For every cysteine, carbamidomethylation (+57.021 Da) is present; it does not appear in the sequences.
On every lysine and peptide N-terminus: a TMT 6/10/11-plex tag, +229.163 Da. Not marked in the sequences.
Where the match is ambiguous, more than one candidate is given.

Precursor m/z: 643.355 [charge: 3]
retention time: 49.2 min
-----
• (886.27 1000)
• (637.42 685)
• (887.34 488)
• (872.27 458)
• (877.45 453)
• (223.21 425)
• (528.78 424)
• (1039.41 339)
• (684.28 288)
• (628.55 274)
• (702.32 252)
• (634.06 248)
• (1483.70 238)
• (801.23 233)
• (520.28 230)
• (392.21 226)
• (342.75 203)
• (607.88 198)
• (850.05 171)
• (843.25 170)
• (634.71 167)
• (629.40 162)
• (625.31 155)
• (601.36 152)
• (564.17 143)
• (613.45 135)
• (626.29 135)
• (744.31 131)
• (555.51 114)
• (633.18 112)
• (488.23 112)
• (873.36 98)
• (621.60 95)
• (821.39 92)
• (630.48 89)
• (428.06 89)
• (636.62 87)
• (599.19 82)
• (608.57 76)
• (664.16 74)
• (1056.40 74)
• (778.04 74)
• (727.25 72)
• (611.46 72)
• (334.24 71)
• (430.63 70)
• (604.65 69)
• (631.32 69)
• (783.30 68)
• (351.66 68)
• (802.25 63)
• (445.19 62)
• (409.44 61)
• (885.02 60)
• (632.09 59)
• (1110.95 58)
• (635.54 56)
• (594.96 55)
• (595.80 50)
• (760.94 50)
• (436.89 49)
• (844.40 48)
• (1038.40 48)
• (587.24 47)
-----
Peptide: GSNLTVAPVVNSDNRR - almost certain
Modifications: only the fixed ones | Chemical formula: C77[13C]4H139N26[15N]O27 | Calculated monoisotopic mass: 1927.0438 Da | Matched intensity: 50% | Bonds covered: 10 of 15 | Protein match: Rho GTPase-activating protein 21 (Arhgap21, Q6DFV3) | Location: 550-565 | Species: Mus musculus | Observed mass: 1927.043 Da | Order not fixed by the main ion series: P8-V9, V10-D13, N14-R15
Peaks accounted for: {"223.21": "y3++", "428.06": "y3-NH3+", "430.63": "y7++", "445.19": "y3+", "488.23": "b3+", "528.78": "y9++", "564.17": "y10++", "601.36": "b4+", "604.65": "y11-H2O++", "637.42": "precursor-H2O+++", "664.16": "y12++", "684.28": "b5-H2O+", "702.32": "b5+", "744.31": "y6-NH3+", "778.04": "y14++", "783.30": "b6-H2O+", "801.23": "b6+", "802.25": "b6+ M+1", "821.39": "y15++", "843.25": "y7-NH3+", "844.40": "y7-NH3+ M+1", "872.27": "b7+", "873.36": "b7+ M+1", "877.45": "b15++", "1038.40": "y9-H2O+", "1039.41": "y9-NH3+", "1056.40": "y9+", "1483.70": "b13+"}

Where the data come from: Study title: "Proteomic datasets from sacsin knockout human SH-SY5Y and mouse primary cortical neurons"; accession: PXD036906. Sample from Mus musculus. The sample was digested using trypsin. MS2 fragmentation method: CID. MS2 resolution: low (0.5 m/z tolerance).